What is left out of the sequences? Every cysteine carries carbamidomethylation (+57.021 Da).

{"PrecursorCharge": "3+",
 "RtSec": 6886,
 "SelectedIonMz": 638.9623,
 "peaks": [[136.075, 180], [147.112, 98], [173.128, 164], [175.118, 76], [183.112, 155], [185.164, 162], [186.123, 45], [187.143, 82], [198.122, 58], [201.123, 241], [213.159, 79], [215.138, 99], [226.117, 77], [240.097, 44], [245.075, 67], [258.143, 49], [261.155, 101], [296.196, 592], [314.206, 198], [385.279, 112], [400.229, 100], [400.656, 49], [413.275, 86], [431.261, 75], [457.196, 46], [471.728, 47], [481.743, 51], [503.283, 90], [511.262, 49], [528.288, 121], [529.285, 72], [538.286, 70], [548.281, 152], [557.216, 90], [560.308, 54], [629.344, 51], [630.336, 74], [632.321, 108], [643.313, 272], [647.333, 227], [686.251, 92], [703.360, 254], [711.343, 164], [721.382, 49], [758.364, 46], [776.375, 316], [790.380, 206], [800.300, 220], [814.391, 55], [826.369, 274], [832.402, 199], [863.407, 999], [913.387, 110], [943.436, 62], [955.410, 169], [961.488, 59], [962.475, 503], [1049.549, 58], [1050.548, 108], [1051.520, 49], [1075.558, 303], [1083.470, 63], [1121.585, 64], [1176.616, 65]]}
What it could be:
1. YREVYDEQEAEDLQK (confidence 99%)
PTMs: none | Precursor mass error: +0.4 ppm | Explained intensity: 22% | Cleavages seen: 9 of 14 | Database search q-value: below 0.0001 | Measured neutral mass: 1913.865 Da
Marked peaks: 147.112 is y1; 503.283 is y4; 632.321 is y5; 703.360 is y6; 832.402 is y7; 548.281 is b4; 711.343 is b5; 826.369 is b6; 955.410 is b7; 1083.470 is b8; 258.143 is y2-NH3; 814.391 is y7-H2O; 943.436 is y8-NH3; 471.728 is y8-H2O^2; 136.075 is immonium Y

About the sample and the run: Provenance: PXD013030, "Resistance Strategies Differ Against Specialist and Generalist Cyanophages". Sample details: organism: Synechococcus; treatment: cyanophage infection. Enzymatic digestion was performed using trypsin. Run on Q Exactive, fragmented with HCD.